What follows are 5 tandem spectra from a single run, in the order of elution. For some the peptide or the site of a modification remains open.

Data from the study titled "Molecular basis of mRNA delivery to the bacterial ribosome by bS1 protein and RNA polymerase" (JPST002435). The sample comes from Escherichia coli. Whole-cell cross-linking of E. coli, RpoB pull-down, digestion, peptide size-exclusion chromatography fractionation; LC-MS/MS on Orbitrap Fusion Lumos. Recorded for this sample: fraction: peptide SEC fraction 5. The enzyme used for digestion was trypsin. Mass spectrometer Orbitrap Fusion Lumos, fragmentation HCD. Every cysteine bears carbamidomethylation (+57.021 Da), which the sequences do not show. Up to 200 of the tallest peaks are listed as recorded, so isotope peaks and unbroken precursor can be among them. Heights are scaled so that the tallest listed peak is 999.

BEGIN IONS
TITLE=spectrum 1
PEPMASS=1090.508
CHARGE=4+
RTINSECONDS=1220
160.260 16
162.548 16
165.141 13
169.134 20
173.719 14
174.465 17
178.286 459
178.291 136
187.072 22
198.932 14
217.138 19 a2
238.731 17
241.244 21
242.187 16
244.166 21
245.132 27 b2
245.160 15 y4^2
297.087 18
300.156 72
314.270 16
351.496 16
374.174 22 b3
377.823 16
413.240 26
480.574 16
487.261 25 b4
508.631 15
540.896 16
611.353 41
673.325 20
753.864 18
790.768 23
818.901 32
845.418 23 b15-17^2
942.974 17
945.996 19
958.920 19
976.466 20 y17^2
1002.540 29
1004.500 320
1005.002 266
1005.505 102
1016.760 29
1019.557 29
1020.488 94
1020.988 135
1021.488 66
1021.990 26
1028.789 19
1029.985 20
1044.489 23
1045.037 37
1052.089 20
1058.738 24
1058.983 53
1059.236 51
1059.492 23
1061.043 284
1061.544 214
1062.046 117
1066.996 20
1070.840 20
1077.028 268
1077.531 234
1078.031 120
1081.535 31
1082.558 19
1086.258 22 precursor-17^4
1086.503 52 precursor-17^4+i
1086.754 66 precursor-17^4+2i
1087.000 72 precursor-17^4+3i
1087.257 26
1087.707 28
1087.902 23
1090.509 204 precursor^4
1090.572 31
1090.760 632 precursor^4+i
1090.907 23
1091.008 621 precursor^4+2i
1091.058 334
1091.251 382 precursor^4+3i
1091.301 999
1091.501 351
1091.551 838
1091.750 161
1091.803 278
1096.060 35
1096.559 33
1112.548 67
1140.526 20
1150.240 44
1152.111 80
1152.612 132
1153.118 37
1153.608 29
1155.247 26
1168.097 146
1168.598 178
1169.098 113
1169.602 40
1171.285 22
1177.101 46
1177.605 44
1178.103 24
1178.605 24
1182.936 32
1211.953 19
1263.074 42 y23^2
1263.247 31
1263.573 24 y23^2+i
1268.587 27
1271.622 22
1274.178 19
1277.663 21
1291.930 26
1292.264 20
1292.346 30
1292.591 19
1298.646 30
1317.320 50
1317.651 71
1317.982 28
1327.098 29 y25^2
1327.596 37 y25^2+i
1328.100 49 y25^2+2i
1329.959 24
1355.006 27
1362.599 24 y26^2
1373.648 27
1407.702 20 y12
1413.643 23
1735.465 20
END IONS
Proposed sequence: LMEIAQQQHAQQQTAGADASANN[Deamidated]AKDDDVVDAEFEEVKDK
Confidence: unlikely, 30%
Lower-ranked matches: LMEIAQQQHAQQQTAGADASAN[Deamidated]NAKDDDVVDAEFEEVKDK - unlikely, 20%; something else - possible, 50%
Positional isomers that this scan does not fully resolve.
Precursor neutral mass: 4358.003 Da

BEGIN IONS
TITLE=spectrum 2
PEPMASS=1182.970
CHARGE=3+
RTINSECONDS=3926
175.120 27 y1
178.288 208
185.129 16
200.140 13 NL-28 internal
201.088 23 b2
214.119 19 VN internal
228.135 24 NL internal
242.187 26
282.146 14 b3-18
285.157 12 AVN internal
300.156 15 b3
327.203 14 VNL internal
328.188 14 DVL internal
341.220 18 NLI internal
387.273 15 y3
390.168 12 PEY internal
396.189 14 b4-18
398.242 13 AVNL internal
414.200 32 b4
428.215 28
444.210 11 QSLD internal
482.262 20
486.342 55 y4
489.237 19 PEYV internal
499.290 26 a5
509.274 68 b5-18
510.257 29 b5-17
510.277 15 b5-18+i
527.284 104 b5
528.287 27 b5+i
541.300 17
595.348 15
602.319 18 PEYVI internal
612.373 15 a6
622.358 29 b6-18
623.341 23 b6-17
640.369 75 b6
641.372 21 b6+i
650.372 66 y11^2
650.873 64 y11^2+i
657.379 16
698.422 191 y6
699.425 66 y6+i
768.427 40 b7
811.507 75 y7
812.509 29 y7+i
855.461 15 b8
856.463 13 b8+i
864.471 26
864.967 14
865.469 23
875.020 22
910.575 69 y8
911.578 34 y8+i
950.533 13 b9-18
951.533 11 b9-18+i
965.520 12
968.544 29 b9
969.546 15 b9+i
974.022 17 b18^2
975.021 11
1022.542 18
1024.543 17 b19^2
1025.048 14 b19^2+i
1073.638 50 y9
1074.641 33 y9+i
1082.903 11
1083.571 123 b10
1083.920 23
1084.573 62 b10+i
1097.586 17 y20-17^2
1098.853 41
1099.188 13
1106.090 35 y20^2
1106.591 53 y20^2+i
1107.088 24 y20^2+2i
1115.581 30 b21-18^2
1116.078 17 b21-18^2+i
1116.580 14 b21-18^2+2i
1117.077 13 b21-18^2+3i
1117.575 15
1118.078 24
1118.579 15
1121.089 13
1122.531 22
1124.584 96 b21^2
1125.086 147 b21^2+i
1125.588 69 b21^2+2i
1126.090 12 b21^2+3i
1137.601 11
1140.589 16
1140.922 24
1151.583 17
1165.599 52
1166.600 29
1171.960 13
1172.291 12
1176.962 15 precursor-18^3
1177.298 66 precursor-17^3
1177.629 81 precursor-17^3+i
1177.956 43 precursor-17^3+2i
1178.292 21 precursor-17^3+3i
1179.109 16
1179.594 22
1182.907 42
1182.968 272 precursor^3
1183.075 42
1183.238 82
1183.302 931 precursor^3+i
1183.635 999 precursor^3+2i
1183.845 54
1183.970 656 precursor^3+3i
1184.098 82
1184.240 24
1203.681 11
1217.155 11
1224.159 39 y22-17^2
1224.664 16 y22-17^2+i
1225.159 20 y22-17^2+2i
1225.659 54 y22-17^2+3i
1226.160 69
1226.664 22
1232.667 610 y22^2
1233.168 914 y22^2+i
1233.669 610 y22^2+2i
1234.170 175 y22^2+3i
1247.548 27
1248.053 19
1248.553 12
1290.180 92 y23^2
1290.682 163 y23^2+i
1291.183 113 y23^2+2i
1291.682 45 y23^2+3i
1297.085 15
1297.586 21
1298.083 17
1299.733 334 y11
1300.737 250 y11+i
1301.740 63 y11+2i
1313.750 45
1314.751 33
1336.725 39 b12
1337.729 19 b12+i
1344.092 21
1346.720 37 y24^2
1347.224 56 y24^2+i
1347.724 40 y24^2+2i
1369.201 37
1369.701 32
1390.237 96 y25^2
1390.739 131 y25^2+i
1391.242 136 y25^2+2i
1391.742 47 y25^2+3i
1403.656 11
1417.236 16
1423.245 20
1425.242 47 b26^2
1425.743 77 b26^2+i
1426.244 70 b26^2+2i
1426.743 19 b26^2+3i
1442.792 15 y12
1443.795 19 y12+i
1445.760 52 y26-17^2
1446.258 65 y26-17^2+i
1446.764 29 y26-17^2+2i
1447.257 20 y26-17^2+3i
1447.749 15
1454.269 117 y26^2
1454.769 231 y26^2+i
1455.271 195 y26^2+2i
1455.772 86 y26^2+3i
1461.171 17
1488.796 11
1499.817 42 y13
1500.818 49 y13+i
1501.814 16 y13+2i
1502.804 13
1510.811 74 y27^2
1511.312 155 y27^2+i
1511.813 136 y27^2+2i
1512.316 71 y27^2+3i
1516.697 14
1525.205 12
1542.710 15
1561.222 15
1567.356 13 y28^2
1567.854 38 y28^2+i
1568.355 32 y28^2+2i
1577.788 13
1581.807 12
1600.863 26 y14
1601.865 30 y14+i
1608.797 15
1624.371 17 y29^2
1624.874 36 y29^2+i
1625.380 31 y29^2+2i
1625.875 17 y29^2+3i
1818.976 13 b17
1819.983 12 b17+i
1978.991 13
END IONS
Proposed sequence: EAVNLIQSLDPRPGQSIQTGE[Methyl]PEYVIPDVLVR
Confidence: probable, 90%
Mods: methylation on E21
Theoretical neutral mass: 3545.8730 Da
Explained intensity: 86%
From protein: RNA polymerase sigma-54 factor (rpoN, P24255)
Taxon: Escherichia coli
Precursor neutral mass: 3545.888 Da

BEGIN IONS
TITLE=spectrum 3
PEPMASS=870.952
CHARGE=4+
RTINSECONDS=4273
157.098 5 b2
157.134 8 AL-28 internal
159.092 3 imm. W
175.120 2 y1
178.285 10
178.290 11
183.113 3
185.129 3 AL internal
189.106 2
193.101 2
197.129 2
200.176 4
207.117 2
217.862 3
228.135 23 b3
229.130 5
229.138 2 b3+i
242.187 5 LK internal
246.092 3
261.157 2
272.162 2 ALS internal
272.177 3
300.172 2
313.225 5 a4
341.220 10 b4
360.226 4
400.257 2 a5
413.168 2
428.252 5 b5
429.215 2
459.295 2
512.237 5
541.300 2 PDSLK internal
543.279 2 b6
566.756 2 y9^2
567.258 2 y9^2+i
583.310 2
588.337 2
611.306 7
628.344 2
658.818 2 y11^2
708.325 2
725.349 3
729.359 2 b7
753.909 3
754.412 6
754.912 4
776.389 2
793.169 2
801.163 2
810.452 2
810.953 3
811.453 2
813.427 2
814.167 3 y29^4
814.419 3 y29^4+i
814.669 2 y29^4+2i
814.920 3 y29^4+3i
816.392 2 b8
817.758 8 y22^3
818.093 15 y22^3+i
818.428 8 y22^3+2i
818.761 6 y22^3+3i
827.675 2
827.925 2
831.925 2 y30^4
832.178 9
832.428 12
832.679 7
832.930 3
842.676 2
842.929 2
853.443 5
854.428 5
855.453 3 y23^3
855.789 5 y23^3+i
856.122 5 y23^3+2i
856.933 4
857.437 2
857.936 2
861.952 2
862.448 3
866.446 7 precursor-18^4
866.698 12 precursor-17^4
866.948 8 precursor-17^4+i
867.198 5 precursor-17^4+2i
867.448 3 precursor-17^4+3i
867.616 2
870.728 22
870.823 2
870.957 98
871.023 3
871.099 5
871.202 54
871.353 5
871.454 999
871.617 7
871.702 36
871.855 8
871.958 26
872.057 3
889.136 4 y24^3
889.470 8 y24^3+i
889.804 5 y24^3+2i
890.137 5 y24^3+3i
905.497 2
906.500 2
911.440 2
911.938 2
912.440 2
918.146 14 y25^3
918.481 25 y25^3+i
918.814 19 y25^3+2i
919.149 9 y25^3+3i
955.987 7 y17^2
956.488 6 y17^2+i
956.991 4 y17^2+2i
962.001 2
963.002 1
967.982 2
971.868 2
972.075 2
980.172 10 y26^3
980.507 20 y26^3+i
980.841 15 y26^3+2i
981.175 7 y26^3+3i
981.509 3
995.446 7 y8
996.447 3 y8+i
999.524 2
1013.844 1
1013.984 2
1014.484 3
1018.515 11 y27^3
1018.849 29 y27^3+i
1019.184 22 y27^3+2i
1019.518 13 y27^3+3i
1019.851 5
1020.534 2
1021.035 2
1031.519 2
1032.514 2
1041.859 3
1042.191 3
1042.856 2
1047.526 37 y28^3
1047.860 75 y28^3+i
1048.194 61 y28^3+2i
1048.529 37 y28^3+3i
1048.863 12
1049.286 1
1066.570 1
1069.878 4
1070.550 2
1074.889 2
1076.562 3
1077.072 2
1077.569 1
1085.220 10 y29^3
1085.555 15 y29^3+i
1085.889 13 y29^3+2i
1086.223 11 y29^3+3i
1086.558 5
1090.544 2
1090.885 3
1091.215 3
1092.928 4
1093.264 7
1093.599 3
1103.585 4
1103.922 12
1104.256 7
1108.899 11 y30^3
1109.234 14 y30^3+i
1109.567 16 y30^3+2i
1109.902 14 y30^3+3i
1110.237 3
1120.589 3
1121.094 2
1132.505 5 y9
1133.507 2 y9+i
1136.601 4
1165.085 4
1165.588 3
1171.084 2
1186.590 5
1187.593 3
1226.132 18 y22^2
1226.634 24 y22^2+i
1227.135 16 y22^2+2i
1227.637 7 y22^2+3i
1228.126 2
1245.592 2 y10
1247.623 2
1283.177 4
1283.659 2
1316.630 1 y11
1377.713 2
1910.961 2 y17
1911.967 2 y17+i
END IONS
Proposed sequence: GVALSDWSTLPDSLKPALEAIALHGTEENFE[Methyl]R
Confidence: possible, 45%
Lower-ranked matches: GVALSDWSTLPDSLKPALEAIALHGTEE[Methyl]NFER - unlikely, 35%; GVALSDWSTLPDSLKPALEAIALHGTE[Methyl]ENFER - unlikely, 5%; something else - unlikely, 15%
Positional isomers that this scan does not fully resolve.
From protein: Uncharacterized protein YecA (yecA, P0AD05)
Taxon: Escherichia coli
Precursor neutral mass: 3479.779 Da

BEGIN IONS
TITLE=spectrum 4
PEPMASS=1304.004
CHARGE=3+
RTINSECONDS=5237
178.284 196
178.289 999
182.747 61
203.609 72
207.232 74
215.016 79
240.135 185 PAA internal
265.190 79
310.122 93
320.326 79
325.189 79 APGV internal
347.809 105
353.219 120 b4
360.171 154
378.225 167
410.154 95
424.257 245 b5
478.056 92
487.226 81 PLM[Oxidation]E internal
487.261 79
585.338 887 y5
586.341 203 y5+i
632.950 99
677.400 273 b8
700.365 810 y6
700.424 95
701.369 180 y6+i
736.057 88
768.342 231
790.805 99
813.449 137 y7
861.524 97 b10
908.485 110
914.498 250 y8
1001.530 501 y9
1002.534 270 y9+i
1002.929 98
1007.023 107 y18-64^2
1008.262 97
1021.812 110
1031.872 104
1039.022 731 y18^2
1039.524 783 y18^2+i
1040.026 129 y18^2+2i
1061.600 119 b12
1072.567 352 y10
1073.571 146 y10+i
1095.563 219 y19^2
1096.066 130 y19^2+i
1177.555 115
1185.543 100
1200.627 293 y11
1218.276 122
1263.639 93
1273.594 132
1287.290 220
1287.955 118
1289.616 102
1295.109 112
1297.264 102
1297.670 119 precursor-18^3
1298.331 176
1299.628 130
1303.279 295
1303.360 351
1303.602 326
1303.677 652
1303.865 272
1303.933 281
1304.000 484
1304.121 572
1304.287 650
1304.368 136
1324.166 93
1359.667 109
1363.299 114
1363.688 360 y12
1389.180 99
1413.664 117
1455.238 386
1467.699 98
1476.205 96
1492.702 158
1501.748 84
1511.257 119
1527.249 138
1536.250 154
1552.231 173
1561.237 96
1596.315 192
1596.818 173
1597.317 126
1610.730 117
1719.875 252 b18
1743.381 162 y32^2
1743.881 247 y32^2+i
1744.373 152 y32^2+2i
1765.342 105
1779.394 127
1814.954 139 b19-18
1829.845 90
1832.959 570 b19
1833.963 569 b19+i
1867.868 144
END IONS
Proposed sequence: ALPAAPGVAIAEGWQDATLPLM[Oxidation]EQVYQASTLDPALER selected as M+1
Confidence: probable, 90%
Mods: oxidation on M22
Theoretical neutral mass: 3907.9666 Da
Explained intensity: 45%
From protein: Phosphoenolpyruvate-dependent phosphotransferase system (ptsP, P37177)
Taxon: Escherichia coli
Precursor neutral mass: 3908.990 Da (M+1 peak)

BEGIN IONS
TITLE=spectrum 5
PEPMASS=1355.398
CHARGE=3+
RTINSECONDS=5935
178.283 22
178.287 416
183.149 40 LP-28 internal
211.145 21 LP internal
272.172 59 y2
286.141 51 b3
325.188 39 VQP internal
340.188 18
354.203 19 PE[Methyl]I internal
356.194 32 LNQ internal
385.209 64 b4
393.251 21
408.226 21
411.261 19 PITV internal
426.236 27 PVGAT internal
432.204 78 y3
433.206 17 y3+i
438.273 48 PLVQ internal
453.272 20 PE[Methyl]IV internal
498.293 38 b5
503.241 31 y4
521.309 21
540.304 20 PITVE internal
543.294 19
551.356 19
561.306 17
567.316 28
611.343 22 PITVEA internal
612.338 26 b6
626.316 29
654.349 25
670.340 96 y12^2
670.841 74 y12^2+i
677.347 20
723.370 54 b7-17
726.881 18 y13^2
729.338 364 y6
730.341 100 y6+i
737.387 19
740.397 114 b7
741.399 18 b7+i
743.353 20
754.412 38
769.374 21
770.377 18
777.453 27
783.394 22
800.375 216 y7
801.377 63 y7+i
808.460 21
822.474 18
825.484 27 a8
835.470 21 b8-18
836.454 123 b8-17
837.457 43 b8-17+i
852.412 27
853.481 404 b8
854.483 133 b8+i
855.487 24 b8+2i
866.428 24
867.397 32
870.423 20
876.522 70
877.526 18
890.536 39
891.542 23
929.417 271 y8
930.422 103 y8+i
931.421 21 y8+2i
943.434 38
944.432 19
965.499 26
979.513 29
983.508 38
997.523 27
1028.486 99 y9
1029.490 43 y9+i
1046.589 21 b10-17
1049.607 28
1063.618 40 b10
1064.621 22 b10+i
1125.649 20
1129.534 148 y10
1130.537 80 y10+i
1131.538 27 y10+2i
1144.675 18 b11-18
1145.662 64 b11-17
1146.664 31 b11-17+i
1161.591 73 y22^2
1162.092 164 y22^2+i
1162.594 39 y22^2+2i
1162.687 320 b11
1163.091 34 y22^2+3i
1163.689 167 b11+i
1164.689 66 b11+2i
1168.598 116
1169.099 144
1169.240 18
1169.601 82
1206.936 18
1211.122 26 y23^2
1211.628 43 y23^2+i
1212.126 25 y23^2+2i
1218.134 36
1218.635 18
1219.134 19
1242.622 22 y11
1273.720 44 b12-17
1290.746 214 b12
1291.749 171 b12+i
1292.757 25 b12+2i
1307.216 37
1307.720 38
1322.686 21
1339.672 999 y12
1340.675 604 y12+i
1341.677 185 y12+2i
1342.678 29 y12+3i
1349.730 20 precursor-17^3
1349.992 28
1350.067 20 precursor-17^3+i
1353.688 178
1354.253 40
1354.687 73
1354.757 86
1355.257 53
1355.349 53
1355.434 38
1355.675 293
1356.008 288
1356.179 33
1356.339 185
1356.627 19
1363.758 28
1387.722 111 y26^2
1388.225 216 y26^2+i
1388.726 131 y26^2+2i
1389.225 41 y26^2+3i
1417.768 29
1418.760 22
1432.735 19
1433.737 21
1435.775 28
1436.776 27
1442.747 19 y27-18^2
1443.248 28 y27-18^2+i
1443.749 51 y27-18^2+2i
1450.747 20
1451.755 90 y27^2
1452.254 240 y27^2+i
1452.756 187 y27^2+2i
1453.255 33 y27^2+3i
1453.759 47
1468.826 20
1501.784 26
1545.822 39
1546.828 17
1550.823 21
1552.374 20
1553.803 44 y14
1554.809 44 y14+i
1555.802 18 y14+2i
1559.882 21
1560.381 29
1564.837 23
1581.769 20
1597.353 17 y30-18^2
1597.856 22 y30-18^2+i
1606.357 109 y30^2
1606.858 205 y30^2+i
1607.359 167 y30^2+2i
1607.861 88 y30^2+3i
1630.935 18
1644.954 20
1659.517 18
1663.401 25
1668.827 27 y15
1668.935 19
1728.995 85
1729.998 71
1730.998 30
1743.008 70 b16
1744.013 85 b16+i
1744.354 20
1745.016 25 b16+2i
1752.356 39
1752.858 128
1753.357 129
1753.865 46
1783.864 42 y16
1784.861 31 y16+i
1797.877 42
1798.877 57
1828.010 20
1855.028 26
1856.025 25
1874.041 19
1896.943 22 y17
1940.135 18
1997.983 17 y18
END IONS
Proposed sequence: DVAVLNQLPLVQPE[Methyl]IVPVGATIDDTLPITVEAPEACPR
Confidence: likely, 70%
Lower-ranked matches: DVAVLNQLPLVQPEIVPVGATID[Methyl]DTLPITVEAPEACPR - unlikely, 5%; something else - unlikely, 25%
Positional isomers that this scan does not fully resolve.
Precursor neutral mass: 4063.172 Da